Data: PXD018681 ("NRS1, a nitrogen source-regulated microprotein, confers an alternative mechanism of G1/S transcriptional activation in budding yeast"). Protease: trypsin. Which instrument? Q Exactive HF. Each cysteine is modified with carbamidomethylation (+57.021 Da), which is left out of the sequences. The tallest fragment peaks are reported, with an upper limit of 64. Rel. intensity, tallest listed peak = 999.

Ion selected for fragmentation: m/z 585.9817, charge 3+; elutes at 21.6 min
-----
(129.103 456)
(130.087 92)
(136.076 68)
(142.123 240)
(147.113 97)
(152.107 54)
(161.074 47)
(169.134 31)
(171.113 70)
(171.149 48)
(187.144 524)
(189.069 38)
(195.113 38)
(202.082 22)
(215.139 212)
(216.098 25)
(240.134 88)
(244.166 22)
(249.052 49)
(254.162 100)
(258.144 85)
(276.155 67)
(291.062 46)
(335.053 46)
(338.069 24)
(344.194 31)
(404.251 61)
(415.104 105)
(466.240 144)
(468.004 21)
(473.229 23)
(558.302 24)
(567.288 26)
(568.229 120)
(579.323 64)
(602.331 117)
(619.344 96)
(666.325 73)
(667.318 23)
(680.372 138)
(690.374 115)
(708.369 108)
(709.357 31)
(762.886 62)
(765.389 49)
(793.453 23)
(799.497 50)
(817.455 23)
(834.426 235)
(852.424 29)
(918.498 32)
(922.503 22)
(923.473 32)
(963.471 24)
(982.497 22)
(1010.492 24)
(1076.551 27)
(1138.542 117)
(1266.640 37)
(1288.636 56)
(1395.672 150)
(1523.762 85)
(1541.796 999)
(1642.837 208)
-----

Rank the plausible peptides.
ITPRPDLEGSASQKEK
Certainty: 99%
Close rivals: none close

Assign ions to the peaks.
y(1) (147.113) | y(2) (276.155) | y(3) (404.251) | y(5) (619.344) | y(6) (690.374) | y(8) (834.426) | y(9) (963.471) | y(10) (1076.551) | y(12) (1288.636) | y(14) (1541.796) | y(15) (1642.837) | b(2) (215.139) | b(6) (680.372) | b(7) (793.453) | b(8) (922.503) | y(1)-H2O (129.103) | y(1)-NH3 (130.087) | y(2)-H2O (258.144) | y(9)-H2O(2+) (473.229) | y(14)-H2O (1523.762) | y(14)-NH3(2+) (762.886) | a(2) (187.144) | internal SQ (216.098) | internal PR (254.162) | internal SQK (344.194) | internal PRPD (466.240) | internal PRPDL (579.323) | internal PRPDLE (708.369)

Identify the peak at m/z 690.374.
The signal at m/z 690.374 is annotated y(6): the last 6 residues (ASQKEK), charge 1+.

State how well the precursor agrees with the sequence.
m/z (calc) = 585.9794; error = +4.0 ppm.

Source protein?
F-actin capping regulator BSP1 (BSP1, Q06604), residues 95 to 110.